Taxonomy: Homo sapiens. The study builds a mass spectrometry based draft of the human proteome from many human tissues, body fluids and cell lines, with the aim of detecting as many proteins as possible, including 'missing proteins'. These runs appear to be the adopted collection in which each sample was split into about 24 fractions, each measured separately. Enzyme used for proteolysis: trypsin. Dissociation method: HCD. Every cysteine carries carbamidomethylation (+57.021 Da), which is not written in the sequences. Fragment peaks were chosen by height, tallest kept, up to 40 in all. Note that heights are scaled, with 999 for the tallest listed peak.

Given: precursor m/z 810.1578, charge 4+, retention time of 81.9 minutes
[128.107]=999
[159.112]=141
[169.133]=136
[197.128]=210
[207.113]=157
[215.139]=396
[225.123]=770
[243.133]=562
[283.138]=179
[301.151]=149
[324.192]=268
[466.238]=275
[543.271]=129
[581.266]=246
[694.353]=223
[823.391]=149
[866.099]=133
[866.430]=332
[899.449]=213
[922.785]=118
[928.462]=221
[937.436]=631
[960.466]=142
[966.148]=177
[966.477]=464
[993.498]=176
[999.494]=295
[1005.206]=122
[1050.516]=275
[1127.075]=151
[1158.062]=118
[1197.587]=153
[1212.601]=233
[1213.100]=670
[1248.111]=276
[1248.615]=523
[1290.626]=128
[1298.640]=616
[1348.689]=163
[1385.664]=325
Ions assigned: 128.107: a1, 225.123: b2-H2O, 937.436: y8, 1298.640: y11, 243.133: b2, 1248.615: y22^2+ M+1, 966.477: y26^3+ M+1, 215.139: a2, 866.430: y15-NH3^2+, 1385.664: y12, 1248.111: y22^2+, 466.238: y4, 1050.516: y9, 324.192: b3-H2O, 581.266: y5, 1212.601: y21^2+, 694.353: y6, 283.138: SVN-H2O internal, 966.148: y26^3+, 1197.587: y10, 823.391: y7, 301.151: SVN internal, 866.099: y23^3+, 543.271: b5
ID: (+42.01)-LSVNSVTAGDYSRPLHISTFINELDSGFR
Confidence: near certain
Could also be: none
Mods: acetylation on the N-terminus; Explained intensity: 73%; Protein's organism: Homo sapiens; Measured neutral mass: 3236.602 Da; Order not fixed by the main ion series: L1-S2, N4-S5, G9-I17, S26-R29